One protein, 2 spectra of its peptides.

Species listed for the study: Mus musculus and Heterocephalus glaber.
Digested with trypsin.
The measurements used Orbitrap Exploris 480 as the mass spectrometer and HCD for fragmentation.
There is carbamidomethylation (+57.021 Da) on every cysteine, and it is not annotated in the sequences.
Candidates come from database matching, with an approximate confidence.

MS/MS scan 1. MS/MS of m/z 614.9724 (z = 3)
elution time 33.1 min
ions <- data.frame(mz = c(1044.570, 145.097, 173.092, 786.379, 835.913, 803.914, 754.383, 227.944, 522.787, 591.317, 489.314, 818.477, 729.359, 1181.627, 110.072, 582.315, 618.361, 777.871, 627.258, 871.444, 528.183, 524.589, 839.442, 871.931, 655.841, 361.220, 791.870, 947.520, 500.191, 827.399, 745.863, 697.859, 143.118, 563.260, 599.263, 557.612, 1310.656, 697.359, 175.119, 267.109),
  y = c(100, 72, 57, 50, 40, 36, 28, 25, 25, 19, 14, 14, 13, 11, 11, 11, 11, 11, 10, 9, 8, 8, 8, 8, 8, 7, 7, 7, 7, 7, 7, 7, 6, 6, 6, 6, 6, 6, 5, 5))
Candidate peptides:
  TAVNM(ox)EHPESLEKVSR - very high
Peak identities:
110.072 imm H
145.097 a2
173.092 b2
175.119 y1
267.109 internal EH
361.220 y3
489.314 y4
522.787 y9²⁺
524.589 y13³⁺
557.612 y14³⁺
582.315 y10-H2O²⁺
591.317 y10²⁺
618.361 y5
655.841 y11²⁺
697.359 y12-CH4SO²⁺
697.859 y12-CH4SO²⁺ 13C
729.359 y12²⁺
754.383 y13-CH4SO²⁺
777.871 y13-NH3²⁺
786.379 y13²⁺
803.914 y14-CH4SO²⁺
818.477 y7
827.399 y14-NH3²⁺
835.913 y14²⁺
871.444 y15²⁺
947.520 y8
1044.570 y9
1181.627 y10
1310.656 y11

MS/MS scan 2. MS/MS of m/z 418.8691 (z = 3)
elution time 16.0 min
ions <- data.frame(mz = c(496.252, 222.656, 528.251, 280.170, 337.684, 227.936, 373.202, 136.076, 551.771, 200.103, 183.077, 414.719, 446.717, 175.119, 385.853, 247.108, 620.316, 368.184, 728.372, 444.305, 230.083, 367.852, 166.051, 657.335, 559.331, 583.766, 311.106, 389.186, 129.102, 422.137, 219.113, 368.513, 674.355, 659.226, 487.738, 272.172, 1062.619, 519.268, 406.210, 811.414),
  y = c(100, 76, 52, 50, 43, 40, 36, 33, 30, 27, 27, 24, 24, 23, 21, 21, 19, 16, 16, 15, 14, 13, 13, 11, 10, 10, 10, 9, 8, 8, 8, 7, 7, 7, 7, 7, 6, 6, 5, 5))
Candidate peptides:
  AQYM(ox)AN(deam)DLRR - very high
Peak identities:
136.076 imm Y
175.119 y1
183.077 b2-NH3
200.103 b2
222.656 y3²⁺
280.170 y4²⁺
311.106 internal YM(ox)
337.684 y5²⁺
373.202 y6²⁺
414.719 y7-CH4SO²⁺
444.305 y3
446.717 y7²⁺
496.252 y8-CH4SO²⁺
528.251 y8²⁺
559.331 y4
583.766 y9-NH3²⁺
657.335 y5-NH3
674.355 y5
728.372 y6-NH3

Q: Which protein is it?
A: Glutathione S-transferase kappa (Gstk1, A0AAX6RII6, Heterocephalus glaber).

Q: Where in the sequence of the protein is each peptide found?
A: AQYMANDLRR (63-72), TAVNMEHPESLEKVSR (104-119).

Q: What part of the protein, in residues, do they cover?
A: Of 252 residues, they cover 26 (10%).